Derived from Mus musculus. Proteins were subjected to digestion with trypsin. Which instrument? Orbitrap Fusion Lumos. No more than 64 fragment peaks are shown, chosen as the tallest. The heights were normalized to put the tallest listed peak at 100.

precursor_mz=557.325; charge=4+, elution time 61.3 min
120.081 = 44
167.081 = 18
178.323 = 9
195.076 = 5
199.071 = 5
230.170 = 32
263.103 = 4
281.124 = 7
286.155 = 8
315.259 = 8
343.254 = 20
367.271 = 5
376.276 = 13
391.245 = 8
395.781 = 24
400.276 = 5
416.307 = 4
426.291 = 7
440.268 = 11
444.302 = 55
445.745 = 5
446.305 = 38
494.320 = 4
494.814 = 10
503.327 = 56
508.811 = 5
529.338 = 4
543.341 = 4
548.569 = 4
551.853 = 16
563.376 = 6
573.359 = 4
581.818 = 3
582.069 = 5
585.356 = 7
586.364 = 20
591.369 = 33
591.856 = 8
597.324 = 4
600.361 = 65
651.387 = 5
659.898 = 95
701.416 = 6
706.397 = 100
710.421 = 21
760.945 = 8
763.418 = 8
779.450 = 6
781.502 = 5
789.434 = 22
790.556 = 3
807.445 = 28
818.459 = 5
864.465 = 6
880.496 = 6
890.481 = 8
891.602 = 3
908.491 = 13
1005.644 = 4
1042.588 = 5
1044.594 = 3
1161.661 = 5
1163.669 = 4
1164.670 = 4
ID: [TMT6plex]-LTFDTTFS[Dehydrated]PNTGK[TMT6plex]K[TMT6plex], high
Chemical formula: C94[13C]12H167N20[15N]3O28 | Calculated mass: 2225.2665 Da | Share of listed intensity explained: 81% | Backbone bonds with an ion: 13 of 13 | Neutral mass: 2225.271 Da
Peak labels: F immonium at 120.081 | int S[Dehydrated]P at 167.081 | intact tag at 230.170 | int FD at 263.103 | int S[Dehydrated]PN at 281.124 | a(1) at 315.259 | b(1) at 343.254 | y(2)²⁺ at 367.271 | y(1) at 376.276 | y(7)³⁺ at 391.245 | y(3)²⁺ at 395.781 | a(2) at 416.307 | b(2)-H2O at 426.291 | y(8)³⁺ at 440.268 | b(2) at 444.302 | y(4)²⁺ at 446.305 | y(5)-H2O²⁺ at 494.320 | y(5)-NH3²⁺ at 494.814 | y(5)²⁺ at 503.327 | y(6)-NH3²⁺ at 543.341 | y(6)²⁺ at 551.853 | a(3) at 563.376 | b(3)-H2O at 573.359 | y(7)²⁺ at 586.364 | b(3) at 591.369 | y(8)-NH3²⁺ at 651.387 | y(8)²⁺ at 659.898 | y(9)-H2O²⁺ at 701.416 | b(4) at 706.397 | y(9)²⁺ at 710.421 | y(10)²⁺ at 760.945 | a(5) at 779.450 | b(5)-H2O at 789.434 | y(3) at 790.556 | b(5) at 807.445 | y(11)²⁺ at 818.459 | a(6) at 880.496 | b(6)-H2O at 890.481 | y(4) at 891.602 | b(6) at 908.491 | y(5) at 1005.644